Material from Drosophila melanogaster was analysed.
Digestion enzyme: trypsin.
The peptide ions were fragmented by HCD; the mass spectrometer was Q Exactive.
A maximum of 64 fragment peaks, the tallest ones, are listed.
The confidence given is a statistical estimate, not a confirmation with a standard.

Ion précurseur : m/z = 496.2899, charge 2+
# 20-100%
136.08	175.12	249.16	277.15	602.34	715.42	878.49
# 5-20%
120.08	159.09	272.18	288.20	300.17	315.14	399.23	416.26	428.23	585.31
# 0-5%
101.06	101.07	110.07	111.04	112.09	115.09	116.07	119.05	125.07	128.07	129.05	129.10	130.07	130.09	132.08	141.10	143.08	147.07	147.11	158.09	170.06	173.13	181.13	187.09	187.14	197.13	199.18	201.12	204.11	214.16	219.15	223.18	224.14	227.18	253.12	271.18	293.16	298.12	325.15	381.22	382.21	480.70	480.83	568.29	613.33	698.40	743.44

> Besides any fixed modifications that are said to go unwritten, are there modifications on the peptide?
No.

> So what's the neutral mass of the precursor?
It is 990.565 Da, since (m/z − 1.00728) × 2 gives that value.

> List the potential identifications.
IYIWQLR
Estimated confidence: almost certain, 99%

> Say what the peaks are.
175.12 is y1 +R; 288.20 is y2 +L; 416.26 is y3 +Q; 602.34 is y4 +W; 715.42 is y5 +I; 878.49 is y6 +Y; 277.15 is b2 +IY; 158.09 is y1-NH3; 271.18 is y2-NH3; 399.23 is y3-NH3; 585.31 is y4-NH3; 293.16 is y4-NH3(2+); 698.40 is y5-NH3; 249.16 is a2; 272.18 is internal IW-CO; 300.17 is internal IW; 315.14 is internal WQ; 428.23 is internal IWQ; 101.07 is imm. Q; 112.09 is imm. R-NH3; 136.08 is imm. Y; 159.09 is imm. W

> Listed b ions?
b2.